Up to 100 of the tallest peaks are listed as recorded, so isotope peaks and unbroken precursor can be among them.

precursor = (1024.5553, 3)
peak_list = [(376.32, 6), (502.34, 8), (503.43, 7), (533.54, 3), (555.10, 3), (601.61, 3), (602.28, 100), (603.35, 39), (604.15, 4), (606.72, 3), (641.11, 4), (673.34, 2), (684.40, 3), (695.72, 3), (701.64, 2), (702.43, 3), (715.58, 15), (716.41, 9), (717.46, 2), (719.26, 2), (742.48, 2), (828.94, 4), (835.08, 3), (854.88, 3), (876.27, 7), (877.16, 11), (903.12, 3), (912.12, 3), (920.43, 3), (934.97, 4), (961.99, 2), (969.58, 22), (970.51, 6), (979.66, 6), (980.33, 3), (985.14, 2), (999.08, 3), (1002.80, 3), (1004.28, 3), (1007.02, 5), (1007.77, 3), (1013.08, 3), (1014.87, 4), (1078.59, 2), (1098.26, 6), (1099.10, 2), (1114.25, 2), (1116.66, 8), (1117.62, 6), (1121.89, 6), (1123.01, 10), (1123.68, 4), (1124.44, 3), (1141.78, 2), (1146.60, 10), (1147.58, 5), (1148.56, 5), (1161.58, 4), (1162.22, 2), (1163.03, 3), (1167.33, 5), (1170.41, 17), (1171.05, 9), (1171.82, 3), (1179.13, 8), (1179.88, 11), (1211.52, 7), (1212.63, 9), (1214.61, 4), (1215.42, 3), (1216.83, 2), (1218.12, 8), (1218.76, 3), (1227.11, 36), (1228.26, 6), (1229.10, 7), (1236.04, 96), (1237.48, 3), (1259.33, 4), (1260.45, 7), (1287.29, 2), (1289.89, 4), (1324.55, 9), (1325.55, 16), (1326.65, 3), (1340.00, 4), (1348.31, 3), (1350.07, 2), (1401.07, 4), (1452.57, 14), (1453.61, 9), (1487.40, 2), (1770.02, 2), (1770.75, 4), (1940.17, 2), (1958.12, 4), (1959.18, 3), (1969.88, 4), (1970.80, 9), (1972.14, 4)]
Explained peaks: 376.32: y1, 502.34: b3, 602.28: y3, 603.35: y3 M+1, 715.58: y4, 716.41: y4 M+1, 969.58: b16-H2O++, 1116.66: y8, 1117.62: y8 M+1, 1123.01: b19++, 1179.13: b20++, 1211.52: b9, 1227.11: b21-H2O++ or b21-NH3++, 1236.04: b21++, 1324.55: b10, 1452.57: b11, 1453.61: b11 M+1, 1770.02: b14
Putative peptide: [TMT6plex]-NSAPEQELLLQDTTSVSNSLLPEK[TMT6plex]
Confidence: confident, 99%
Elemental formula: C127[13C]8H225N31[15N]2O47
Monoisotopic mass: 3070.6440 Da
Mass error: +0.0 ppm
Share of listed intensity explained: 53%
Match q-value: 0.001
Organism: Mus musculus
Neutral mass: 3070.644 Da

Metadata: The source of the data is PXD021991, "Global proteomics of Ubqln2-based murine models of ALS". The study's record names Homo sapiens and Mus musculus. Experimental condition: material: hippocampus; tmt channels: Ubqln2 knockout and wild type littermates mixed; method: TMT10-plex SPS-MS3, Orbitrap Fusion; fraction: 2. Proteins were cut into peptides with trypsin. Fragmentation = CID. Fragments were measured at unit resolution, so match them within 0.5 m/z.